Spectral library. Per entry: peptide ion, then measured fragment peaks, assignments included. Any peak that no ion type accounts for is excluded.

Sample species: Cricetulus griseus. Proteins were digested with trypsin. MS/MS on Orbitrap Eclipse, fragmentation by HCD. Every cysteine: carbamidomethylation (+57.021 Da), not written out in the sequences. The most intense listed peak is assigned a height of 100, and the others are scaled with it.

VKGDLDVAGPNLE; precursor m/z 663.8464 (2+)
148.060 31 = y1 / 201.122 23 = internal DL-CO / 212.102 33 = internal PN / 229.118 31 = internal DL / 261.144 45 = y2 / 269.124 27 = internal GPN /
382.207 22 = b4-H2O / 455.214 19 = y4-NH3 / 472.237 29 = y4 / 512.232 24 = y5-NH3 / 529.259 26 = y5 / 590.317 21 = b12++ /
600.290 24 = y6 / 610.316 19 = b6-H2O / 628.332 35 = b6 / 699.373 20 = y7 / 727.398 38 = b7 / 798.433 67 = b8 /
855.454 63 = b9 / 1066.551 100 = b11
Reliability: confident

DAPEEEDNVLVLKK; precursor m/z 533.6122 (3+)
159.076 100 = a2 / 187.070 28 = b2 / 199.107 14 = internal PE-CO / 227.102 25 = internal PE / 242.186 11 = internal LK / 275.206 25 = y2 /
300.724 8 = y5++ / 356.142 14 = internal PEE / 388.289 24 = y3 / 471.592 59 = y12+++ / 485.186 18 = internal PEEE / 487.358 42 = y4 /
593.833 8 = y10++ / 600.212 15 = internal PEEED / 600.442 56 = y5 / 649.353 12 = y11-H2O++ / 658.356 12 = y11++ / 699.504 6 = y6 /
706.883 76 = y12++ / 714.254 35 = internal PEEEDN / 1057.614 7 = y9 / 1186.658 18 = y10 / 1315.709 7 = y11
Reliability: confident

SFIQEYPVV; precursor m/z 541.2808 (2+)
118.086 51 = y1 / 120.081 100 = immonium F / 136.076 76 = immonium Y / 207.112 42 = a2 / 217.155 14 = y2 / 235.106 26 = b2 /
314.207 37 = y3 / 371.192 15 = internal IQE / 605.289 38 = b5 / 750.349 14 = b6-H2O / 768.354 43 = b6
Reliability: confident

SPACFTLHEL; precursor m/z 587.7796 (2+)
133.043 10 = immonium C(cam) / 141.102 11 = internal PA-CO / 157.097 100 = a2 / 169.097 17 = internal PA / 185.091 82 = b2 / 238.119 16 = b3-H2O /
243.133 31 = y2-H2O / 256.129 35 = b3 / 267.110 19 = internal HE / 352.196 10 = internal TLH / 398.201 54 = y3 / 416.167 11 = b4 /
457.712 18 = b8++ / 458.215 20 = b8++ iso1 / 511.287 16 = y4 / 522.235 25 = b9++ / 544.263 56 = y9++ / 612.333 17 = y5 /
919.442 34 = y7 / 990.461 46 = y8
Reliability: confident

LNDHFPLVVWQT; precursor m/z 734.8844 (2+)
159.091 100 = immonium W / 230.113 50 = y2-H2O / 248.123 25 = y2 / 286.154 17 = internal VW / 315.144 40 = internal WQ / 414.214 7 = internal VWQ /
416.192 15 = y3-H2O / 417.179 9 = y3-NH3 / 434.201 12 = y3 / 468.754 7 = b8++ / 480.220 15 = b4 / 599.295 23 = a5 /
627.287 86 = b5 / 726.362 6 = prec-NH3++ / 837.422 28 = b7 / 908.494 10 = a8 / 936.490 80 = b8 / 1007.562 12 = a9 /
1018.530 7 = b9-NH3 / 1035.558 96 = b9 / 1109.570 7 = y9-NH3 / 1193.637 6 = a10 / 1221.644 21 = b10
Reliability: confident